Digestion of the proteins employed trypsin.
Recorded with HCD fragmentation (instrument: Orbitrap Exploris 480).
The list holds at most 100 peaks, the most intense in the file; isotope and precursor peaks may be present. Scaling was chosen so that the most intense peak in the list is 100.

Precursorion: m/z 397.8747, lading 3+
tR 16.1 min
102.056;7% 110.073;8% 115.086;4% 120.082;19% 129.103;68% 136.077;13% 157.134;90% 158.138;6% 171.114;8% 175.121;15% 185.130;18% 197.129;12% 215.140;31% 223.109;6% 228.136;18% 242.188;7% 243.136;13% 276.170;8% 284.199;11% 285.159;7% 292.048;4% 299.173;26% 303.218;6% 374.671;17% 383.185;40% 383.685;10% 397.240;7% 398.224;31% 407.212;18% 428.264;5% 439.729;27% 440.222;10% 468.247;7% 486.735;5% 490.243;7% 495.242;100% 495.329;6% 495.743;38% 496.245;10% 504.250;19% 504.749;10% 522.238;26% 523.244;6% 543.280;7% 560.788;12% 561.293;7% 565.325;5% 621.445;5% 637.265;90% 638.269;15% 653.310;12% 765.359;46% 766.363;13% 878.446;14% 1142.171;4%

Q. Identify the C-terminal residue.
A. The residue is arginine (R).

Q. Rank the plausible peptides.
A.
1) ALELKDDMTR (confidence 0.99)

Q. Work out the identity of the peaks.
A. y_8-H2O^2 495.242; y_5 637.265; a_2 157.134; y_6 765.359; y_6^2 383.185; y_8-H2O^2 M+1 495.743; int LE-CO 215.140; y_7^2 439.729; y_4 522.238; y_8^2 504.250; b_2 185.130; y_3 407.212; y_6-NH3^2 374.671; y_5 M+1 638.269; y_1 175.121; y_7 878.446; int LE 243.136; y_6 M+1 766.363; y_9^2 560.788; y_8-H2O^2 M+2 496.245; y_8^2 M+1 504.749; y_6^2 M+1 383.685; y_2 276.170; imm E 102.056; int LK 242.188; y_9^2 M+1 561.293; a_2 M+1 158.138; y_4 M+1 523.244

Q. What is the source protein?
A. Methyl-accepting chemotaxis protein (C3Y92_02565, A0A4P6HY14, Solidesulfovibrio carbinolicus), residues 488 to 497.

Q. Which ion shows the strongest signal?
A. Peak m/z 495.242 -> y_8-H2O^2: the last 8 residues (ELKDDMTR), charge 2+ after loss of water.